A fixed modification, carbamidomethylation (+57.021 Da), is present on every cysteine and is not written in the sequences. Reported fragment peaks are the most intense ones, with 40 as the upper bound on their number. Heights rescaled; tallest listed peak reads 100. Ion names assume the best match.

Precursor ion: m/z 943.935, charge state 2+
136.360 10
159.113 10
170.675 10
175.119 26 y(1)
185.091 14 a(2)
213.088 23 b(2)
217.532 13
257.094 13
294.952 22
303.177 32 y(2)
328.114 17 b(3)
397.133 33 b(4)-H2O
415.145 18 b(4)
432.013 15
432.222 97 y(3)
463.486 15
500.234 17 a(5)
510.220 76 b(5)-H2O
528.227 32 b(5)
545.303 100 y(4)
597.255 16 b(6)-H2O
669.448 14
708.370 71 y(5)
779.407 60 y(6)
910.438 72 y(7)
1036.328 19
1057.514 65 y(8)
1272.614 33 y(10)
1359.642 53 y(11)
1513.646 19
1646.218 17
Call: DPDSLSSQFMAYIEQR
Confidence: high
Could also be: -
Modifications: none
Elemental formula: C81H123N21O29S
Share of listed intensity explained: 83%
Backbone bonds with an ion: 13 of 15
Neutral mass: 1885.855 Da

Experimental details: Sample species: Homo sapiens. Fragmentation | HCD.